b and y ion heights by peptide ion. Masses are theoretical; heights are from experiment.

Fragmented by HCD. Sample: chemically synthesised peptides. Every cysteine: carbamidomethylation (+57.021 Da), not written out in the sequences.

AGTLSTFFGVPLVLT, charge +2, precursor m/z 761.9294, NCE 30
120.0655 26.0 y1 | 230.1135 38.0 b3 | 233.1496 100.0 y2 | 343.1976 13.0 b4 | 531.2773 11.0 b6
542.3548 45.0 y5 | 678.3457 13.0 b7 | 882.4356 18.0 b9 | 981.5040 40.0 b10 | 1078.5568 9.0 b11
1191.6409 27.0 b12

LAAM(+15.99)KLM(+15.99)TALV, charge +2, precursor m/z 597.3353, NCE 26
118.0863 22.0 y1 | 185.1284 39.0 b2 | 231.1703 46.0 y2 | 256.1656 12.0 b3 | 302.2074 3.0 y3
396.2113 4.0 b7²⁺ | 403.2010 11.0 b4 | 403.2551 3.0 y4 | 446.7352 24.0 b8²⁺ | 482.2537 100.0 b9²⁺
505.2747 12.0 y9²⁺ | 531.2960 5.0 b5 | 538.7958 42.0 b10²⁺ | 540.7932 3.0 y10²⁺ | 550.2905 3.0 y5
644.3800 7.0 b6 | 791.4154 15.0 b7 | 892.4631 18.0 b8 | 938.5049 10.0 y8 | 963.5002 67.0 b9
1009.5421 27.0 y9 | 1076.5842 25.0 b10 | 1080.5792 10.0 y10

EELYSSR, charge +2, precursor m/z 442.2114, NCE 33
175.1190 13.0 y1 | 256.6268 2.0 y4²⁺ | 259.0925 17.0 b2 | 262.1510 12.0 y2 | 349.1830 85.0 y3
372.1765 1.0 b3 | 512.2463 100.0 y4 | 625.3304 55.0 y5 | 754.3730 5.0 y6

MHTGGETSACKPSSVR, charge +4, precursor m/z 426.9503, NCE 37
175.1190 13.0 y1 | 269.1067 33.0 b2 | 273.1557 3.0 y5²⁺ | 274.1874 2.0 y2 | 337.2032 2.0 y6²⁺
361.2194 3.0 y3 | 370.1544 4.0 b3 | 417.2185 8.0 y7²⁺ | 427.1758 2.0 b4 | 448.2514 12.0 y4
452.7371 3.0 y8²⁺ | 484.1973 12.0 b5 | 496.2531 6.0 y9²⁺ | 545.3042 100.0 y5 | 613.2399 5.0 b6
673.3992 13.0 y6 | 833.4298 7.0 y7 | 904.4669 3.0 y8

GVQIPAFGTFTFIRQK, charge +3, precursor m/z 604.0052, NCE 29
157.0972 10.0 b2 | 285.1557 34.0 b3 | 398.2398 4.0 b4 | 431.2725 2.0 y3 | 544.3566 1.0 y4
549.3087 2.0 y9²⁺ | 622.8430 7.0 y10²⁺ | 658.3615 5.0 y11²⁺ | 691.4250 2.0 y5 | 706.8879 100.0 y12²⁺
763.4299 18.0 y13²⁺ | 792.4727 3.0 y6 | 827.4592 6.0 y14²⁺ | 939.5411 3.0 y7 | 1040.5887 2.0 y8
1097.6102 4.0 y9 | 1244.6786 2.0 y10 | 1315.7157 1.0 y11 | 1412.7686 2.0 y12

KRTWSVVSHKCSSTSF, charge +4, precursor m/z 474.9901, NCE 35
166.0863 100.0 y1 | 253.1183 21.0 y2 | 286.6688 1.0 b4²⁺ | 330.1848 3.0 b5²⁺ | 379.7190 10.0 b6²⁺
429.2532 4.0 b7²⁺ | 486.2541 3.0 b12³⁺ | 515.2648 2.0 b13³⁺ | 541.2987 7.0 b9²⁺ | 548.9473 1.0 b14³⁺
605.3462 4.0 b10²⁺ | 659.3624 4.0 b5 | 685.3615 2.0 b11²⁺ | 728.8775 4.0 b12²⁺ | 758.4308 9.0 b6
772.3936 2.0 b13²⁺ | 857.4992 3.0 b7 | 944.5312 1.0 b8 | 1081.5901 1.0 b9

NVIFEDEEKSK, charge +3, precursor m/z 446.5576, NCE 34
147.1128 38.0 y1 | 181.6235 2.0 y3²⁺ | 214.1186 68.0 b2 | 234.1448 47.0 y2 | 310.6661 3.0 y5²⁺
327.2027 9.0 b3 | 362.2398 54.0 y3 | 368.1796 11.0 y6²⁺ | 432.7009 12.0 y7²⁺ | 474.2711 3.0 b4
491.2824 42.0 y4 | 506.2351 44.0 y8²⁺ | 562.7772 6.0 y9²⁺ | 603.3137 12.0 b5 | 620.3250 40.0 y5
735.3519 100.0 y6 | 847.3832 23.0 b7 | 864.3945 91.0 y7 | 976.4258 3.0 b8 | 1011.4630 44.0 y8

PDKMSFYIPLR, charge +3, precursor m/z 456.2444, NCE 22
175.1190 3.0 y1 | 193.1315 14.0 y3²⁺ | 249.6736 5.0 y4²⁺ | 288.2030 2.0 y2 | 331.2052 2.0 y5²⁺
341.1819 2.0 b3 | 353.6651 4.0 b6²⁺ | 385.2558 100.0 y3 | 435.1967 16.0 b7²⁺ | 472.2224 1.0 b4
491.7388 12.0 b8²⁺ | 498.3398 19.0 y4 | 559.2545 1.0 b5 | 577.8232 1.0 y9²⁺ | 635.3367 6.0 y10²⁺
661.4032 12.0 y5 | 706.3229 4.0 b6 | 869.3862 24.0 b7 | 982.4703 4.0 b8

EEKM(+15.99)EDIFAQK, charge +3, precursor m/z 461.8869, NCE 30
147.1128 20.0 y1 | 247.1421 12.0 y4²⁺ | 275.1714 19.0 y2 | 303.6841 1.0 y5²⁺ | 346.2085 51.0 y3
493.2769 100.0 y4 | 534.2228 1.0 b4 | 563.2841 4.0 y9²⁺ | 606.3610 18.0 y5 | 721.3879 6.0 y6
778.2924 9.0 b6 | 850.4305 2.0 y7 | 891.3764 2.0 b7 | 997.4659 2.0 y8

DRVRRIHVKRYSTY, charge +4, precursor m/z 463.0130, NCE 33
182.0812 100.0 y1 | 283.1288 11.1 y2 | 311.8545 11.1 b7³⁺ | 387.5756 5.6 b9³⁺ | 467.2781 11.1 b7²⁺
526.6390 11.1 y12³⁺ | 527.3049 11.1 b4 | 556.6570 27.8 b13³⁺ | 689.3253 5.6 y5 | 817.4203 11.1 y6

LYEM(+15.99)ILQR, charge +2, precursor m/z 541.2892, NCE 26
175.1190 13.0 y1 | 277.1547 36.0 b2 | 303.1775 20.0 y2 | 338.6942 1.0 y5²⁺ | 403.2155 13.0 y6²⁺
406.1973 8.0 b3 | 416.2616 25.0 y3 | 484.7471 29.0 y7²⁺ | 529.3456 18.0 y4 | 553.2327 9.0 b4
666.3167 7.0 b5 | 676.3810 28.0 y5 | 779.4008 4.0 b6 | 805.4236 100.0 y6 | 907.4594 2.0 b7
968.4870 22.0 y7

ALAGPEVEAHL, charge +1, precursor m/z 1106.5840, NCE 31
269.1608 77.0 y2 | 340.1979 49.0 y3 | 469.2405 62.0 y4 | 539.2824 36.0 b6 | 568.3090 42.0 y5
638.3508 36.0 b7 | 767.3934 53.0 b8 | 794.4043 52.0 y7 | 838.4305 45.0 b9 | 851.4258 60.0 y8
922.4629 48.0 y9 | 975.4894 100.0 b10

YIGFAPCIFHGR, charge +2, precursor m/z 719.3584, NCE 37
175.1190 9.0 y1 | 232.1404 9.0 y2 | 277.1547 20.0 b2 | 334.1761 23.0 b3 | 369.1993 12.0 y3
395.1949 3.0 y6²⁺ | 443.7213 21.0 y7²⁺ | 479.2398 2.0 y8²⁺ | 516.2678 17.0 y4 | 629.3518 11.0 y5
789.3824 14.0 y6 | 886.4352 100.0 y7 | 957.4724 34.0 y8 | 1104.5408 9.0 y9 | 1161.5623 68.0 y10